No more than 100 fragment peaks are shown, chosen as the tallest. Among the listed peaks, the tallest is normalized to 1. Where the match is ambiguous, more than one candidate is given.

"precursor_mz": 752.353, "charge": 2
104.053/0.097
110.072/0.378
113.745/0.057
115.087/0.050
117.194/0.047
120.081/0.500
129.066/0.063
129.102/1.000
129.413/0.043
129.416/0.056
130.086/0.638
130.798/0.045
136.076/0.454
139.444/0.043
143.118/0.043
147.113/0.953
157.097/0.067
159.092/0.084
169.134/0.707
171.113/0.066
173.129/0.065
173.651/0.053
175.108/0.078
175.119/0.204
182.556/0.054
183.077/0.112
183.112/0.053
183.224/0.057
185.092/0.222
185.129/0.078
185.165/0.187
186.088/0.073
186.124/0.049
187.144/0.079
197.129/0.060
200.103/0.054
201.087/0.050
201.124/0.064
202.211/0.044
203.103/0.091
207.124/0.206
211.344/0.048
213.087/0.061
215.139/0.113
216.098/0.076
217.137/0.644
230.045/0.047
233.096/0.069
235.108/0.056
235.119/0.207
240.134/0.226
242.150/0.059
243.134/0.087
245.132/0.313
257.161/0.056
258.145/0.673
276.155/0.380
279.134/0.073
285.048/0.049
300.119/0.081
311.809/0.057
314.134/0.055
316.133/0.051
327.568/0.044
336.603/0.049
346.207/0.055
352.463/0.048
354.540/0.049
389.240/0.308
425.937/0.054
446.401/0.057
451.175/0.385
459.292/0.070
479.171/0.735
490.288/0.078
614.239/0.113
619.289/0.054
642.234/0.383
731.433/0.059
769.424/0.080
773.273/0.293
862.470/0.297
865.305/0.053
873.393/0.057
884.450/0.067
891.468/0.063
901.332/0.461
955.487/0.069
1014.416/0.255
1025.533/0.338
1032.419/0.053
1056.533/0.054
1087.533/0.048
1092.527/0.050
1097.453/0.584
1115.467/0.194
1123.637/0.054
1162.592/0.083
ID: C(pyrocam)TPHYMQLTLEK
Estimated confidence: moderate, 70%
Neutral mass: 1502.691 Da
Annotated peaks: 129.102: y1-18; 147.113: y1; 479.171: b4; 258.145: y2-18; 130.086: y1-17; 1097.453: b9-18; 901.332: b7; 136.076: immonium Y; 451.175: b7(2+); 642.234: b5; 276.155: y2; 110.072: immonium H; 1025.533: y8; 389.240: y3; 862.470: y7; 773.273: b6; 1014.416: b8; 235.119: int PH; 207.124: int PH-28; 1115.467: b9; 614.239: a5; 215.139: int LT; 104.053: immonium M; 243.134: int LE; 1162.592: y9; 187.144: int LT-28; 490.288: y4; 197.129: int LT-18; 731.433: y6; 242.150: int QL

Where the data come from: Cleaved with trypsin. The instrument was Q Exactive.